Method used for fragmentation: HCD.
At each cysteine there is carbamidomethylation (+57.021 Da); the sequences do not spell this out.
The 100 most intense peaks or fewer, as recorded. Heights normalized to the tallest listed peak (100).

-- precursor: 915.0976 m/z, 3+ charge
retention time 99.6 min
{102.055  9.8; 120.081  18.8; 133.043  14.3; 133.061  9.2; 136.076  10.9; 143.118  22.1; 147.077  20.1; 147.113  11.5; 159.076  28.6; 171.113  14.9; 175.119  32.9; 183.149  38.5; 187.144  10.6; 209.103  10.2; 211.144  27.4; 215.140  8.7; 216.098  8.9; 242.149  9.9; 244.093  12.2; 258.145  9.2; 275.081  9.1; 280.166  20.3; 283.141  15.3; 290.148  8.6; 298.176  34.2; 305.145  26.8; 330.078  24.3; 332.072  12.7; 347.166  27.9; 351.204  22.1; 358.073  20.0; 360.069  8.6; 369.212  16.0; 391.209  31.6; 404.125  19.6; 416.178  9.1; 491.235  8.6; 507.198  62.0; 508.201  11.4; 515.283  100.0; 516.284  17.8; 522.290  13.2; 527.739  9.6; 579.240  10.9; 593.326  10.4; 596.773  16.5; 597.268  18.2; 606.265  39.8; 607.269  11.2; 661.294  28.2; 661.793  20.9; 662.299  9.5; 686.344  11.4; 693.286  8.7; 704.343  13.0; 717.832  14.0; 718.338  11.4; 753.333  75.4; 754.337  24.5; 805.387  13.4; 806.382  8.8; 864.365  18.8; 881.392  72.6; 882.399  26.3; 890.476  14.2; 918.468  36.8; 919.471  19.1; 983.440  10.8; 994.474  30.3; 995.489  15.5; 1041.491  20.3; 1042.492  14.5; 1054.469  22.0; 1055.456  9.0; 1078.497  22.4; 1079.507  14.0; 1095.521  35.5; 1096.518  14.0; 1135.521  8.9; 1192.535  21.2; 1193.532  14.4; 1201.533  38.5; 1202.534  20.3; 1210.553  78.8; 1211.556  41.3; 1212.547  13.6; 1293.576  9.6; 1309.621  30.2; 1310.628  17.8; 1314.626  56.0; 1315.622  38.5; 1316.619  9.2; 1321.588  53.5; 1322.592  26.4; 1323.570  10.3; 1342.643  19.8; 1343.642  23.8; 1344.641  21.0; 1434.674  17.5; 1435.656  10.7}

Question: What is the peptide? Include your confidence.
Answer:
* AYRPSETLCGGELVDTLQFVCGDR, 99%

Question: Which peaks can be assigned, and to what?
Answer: 102.055 immonium E, 120.081 immonium F, 133.043 immonium C(cam), 136.076 immonium Y, 175.119 y1, 187.144 internal TL-28, 215.140 internal TL, 242.149 internal LQ, 244.093 internal GGE, 275.081 internal CGG, 290.148 y2, 347.166 y3, 391.209 b3, 404.125 internal CGGE, 507.198 y4, 508.201 y4 isotope, 596.773 b11^2+, 597.268 y10-17^2+, 606.265 y5, 607.269 y5 isotope, 661.294 b12^2+, 661.793 b12^2+ isotope, 662.299 b12^2+ 2nd isotope, 704.343 b6, 717.832 b13^2+, 718.338 b13^2+ isotope, 753.333 y6, 754.337 y6 isotope, 805.387 b7, 864.365 y7-17, 881.392 y7, 882.399 y7 isotope, 890.476 a8, 918.468 b8, 919.471 b8 isotope, 994.474 y8, 1078.497 b9, 1079.507 b9 isotope, 1095.521 y9, 1096.518 y9 isotope, 1135.521 b10, 1192.535 b11, 1193.532 b11 isotope, 1210.553 y10, 1211.556 y10 isotope, 1309.621 y11, 1310.628 y11 isotope, 1321.588 b12, 1322.592 b12 isotope, 1434.674 b13

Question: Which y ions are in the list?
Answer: y1, y2, y3, y4, y5, y6, y7, y8, y9, y10 and y11.